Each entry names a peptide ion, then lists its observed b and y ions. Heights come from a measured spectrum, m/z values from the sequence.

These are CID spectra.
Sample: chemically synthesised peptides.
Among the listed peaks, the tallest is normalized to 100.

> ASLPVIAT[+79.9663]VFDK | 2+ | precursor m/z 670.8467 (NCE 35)
262.140:4 (y2)
272.160:3 (b3)
369.213:3 (b4)
380.667:1 (y6++)
409.208:17 (y3)
437.210:3 (y7++)
468.282:8 (b5)
486.744:15 (y8++)
508.277:6 (y4)
535.270:100 (y9++)
581.366:12 (b6)
591.812:38 (y10++)
635.328:10 (y11++)
652.403:33 (b7)
689.291:10 (y5)
760.328:25 (y6)
833.417:2 (b8)
873.412:16 (y7)
932.485:4 (b9)
972.480:4 (y8)
1069.533:60 (y9)
1079.554:3 (b10)
1182.617:1 (y10)
1194.581:5 (b11)

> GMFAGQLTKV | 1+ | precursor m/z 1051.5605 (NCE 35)
336.138:6 (b3)
347.229:3 (y3)
407.175:14 (b4)
460.313:24 (y4)
464.196:12 (b5)
588.372:8 (y5)
592.255:29 (b6)
645.393:34 (y6)
705.339:100 (b7)
716.430:41 (y7)
806.387:94 (b8)
863.499:63 (y8)
934.482:64 (b9)
994.539:5 (y9)

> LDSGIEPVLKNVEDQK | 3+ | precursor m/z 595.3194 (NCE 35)
229.118:10 (b2)
275.171:4 (y2)
309.658:2 (y5++)
316.150:5 (b3)
373.172:3 (b4)
390.198:2 (y3)
430.727:6 (y7++)
486.256:5 (b5)
487.269:4 (y8++)
519.241:11 (y4)
583.824:21 (b11++)
585.330:17 (y10++)
615.298:3 (b6)
618.309:2 (y5)
633.359:3 (b12++)
649.851:23 (y11++)
697.880:4 (b13++)
706.393:17 (y12++)
712.351:6 (b7)
732.352:3 (y6)
734.904:15 (y13++)
755.393:7 (b14++)
778.420:100 (y14++)
811.420:2 (b8)
819.423:3 (b15++)
835.933:10 (y15++)
860.447:3 (y7)
924.504:9 (b9)